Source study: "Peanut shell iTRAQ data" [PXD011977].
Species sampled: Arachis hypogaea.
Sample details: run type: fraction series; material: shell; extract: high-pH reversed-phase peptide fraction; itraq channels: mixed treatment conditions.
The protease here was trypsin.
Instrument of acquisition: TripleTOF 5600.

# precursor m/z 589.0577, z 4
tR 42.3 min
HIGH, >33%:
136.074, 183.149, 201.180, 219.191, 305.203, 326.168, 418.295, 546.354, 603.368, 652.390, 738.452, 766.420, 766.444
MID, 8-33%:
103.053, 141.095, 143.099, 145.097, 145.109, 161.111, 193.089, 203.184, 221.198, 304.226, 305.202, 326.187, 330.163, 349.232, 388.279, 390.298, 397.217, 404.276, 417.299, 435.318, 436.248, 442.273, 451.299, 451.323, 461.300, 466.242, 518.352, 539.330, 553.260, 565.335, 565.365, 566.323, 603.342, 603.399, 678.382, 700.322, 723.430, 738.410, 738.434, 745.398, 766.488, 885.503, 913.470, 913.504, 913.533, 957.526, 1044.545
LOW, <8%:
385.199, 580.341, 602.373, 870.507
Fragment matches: 451.32 -> y1 +K[iTRAQ8plex]; 565.37 -> y2 +N; 652.39 -> y3 +S; 723.43 -> y4 +A; 870.51 -> y5 +F; 957.53 -> y6 +S; 1044.55 -> y7 +S; 418.30 -> b1 +[iTRAQ8plex]-L; 546.35 -> b2 +Q; 603.37 -> b3 +G; 766.44 -> b4 +Y; 913.50 -> b5 +F; 390.30 -> a1; 518.35 -> a2; 738.43 -> a4; 885.50 -> a5; 326.17 -> internal PID; 136.07 -> Imm-Y
Match: [iTRAQ8plex]-LQGYFPIDASSFASNK[iTRAQ8plex] (0.99)
Mods: an iTRAQ 8-plex tag on the N-terminus and an iTRAQ 8-plex tag on K16; Error: -23.7 ppm; Intensity explained: 42%; Cleavages seen: 12 of 15; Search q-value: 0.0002; Neutral mass: 2352.202 Da; Order not fixed by the main ion series: P6-A9